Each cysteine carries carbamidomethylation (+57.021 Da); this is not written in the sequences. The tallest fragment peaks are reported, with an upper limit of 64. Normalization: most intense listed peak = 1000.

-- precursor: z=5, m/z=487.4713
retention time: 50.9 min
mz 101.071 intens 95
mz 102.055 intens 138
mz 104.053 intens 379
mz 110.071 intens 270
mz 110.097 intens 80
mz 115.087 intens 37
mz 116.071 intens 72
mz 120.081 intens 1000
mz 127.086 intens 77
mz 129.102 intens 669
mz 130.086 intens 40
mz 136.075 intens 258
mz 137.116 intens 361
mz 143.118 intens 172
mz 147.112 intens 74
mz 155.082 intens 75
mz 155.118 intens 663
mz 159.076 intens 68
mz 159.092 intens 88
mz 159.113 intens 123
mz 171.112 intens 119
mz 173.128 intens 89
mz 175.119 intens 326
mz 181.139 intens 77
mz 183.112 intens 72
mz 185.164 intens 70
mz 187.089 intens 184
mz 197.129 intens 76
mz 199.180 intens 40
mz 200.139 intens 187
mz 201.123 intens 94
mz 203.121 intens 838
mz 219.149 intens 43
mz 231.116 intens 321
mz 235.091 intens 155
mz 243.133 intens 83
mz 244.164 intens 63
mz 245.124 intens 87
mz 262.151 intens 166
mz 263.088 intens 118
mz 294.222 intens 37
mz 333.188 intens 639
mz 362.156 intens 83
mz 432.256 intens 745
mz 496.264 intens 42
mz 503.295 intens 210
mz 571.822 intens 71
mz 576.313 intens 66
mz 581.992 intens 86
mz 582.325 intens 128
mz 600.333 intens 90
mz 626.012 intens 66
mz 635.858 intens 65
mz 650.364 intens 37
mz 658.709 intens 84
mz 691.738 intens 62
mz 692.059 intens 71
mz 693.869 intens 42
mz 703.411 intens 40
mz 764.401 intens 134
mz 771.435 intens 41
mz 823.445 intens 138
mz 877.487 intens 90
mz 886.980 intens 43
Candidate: VMMVAKKFLDAGHKLNFAVASR
Reliability: 99%
PTMs: none
Chemical formula: C110H181N31O27S2
Error: +0.7 ppm
Share of listed intensity explained: 60%
Cleavages seen: 14 of 21
Protein: Protein disulfide-isomerase A3 (PDIA3, P30101)
Taxon: Homo sapiens
Precursor neutral mass: 2432.320 Da
Stretches of unproven order: V1-M2, V4-K7, F8-D10, H13-K14
Interpreted peaks:
| m/z | ion |
|---|---|
| 175.119 | y1 |
| 262.151 | y2 |
| 333.188 | y3 |
| 432.256 | y4 |
| 503.295 | y5 |
| 650.364 | y6 |
| 764.401 | y7 |
| 877.487 | y8 |
| 571.822 | y10^2+ |
| 600.333 | y11^2+ |
| 635.858 | y12^2+ |
| 823.445 | y15^2+ |
| 231.116 | b2 |
| 362.156 | b3 |
| 582.325 | b10^2+ |
| 245.124 | y2-17 |
| 771.435 | b7-17 |
| 203.121 | a2 |
| 143.118 | int VA-28 |
| 159.076 | int AS |
| 171.112 | int VA |
| 200.139 | int AK |
| 235.091 | int MM-28 |
| 263.088 | int MM |
| 104.053 | imm(M) |
| 110.071 | imm(H) |
| 120.081 | imm(F) |

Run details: The sample was obtained from Homo sapiens. Sample conditions: strain: MCF-7; material: cell lysate; method: SILAC, Q Exactive; silac pair: MCF-7 vs MCF-7 control. Digest: trypsin. The spectra were recorded with HCD fragmentation.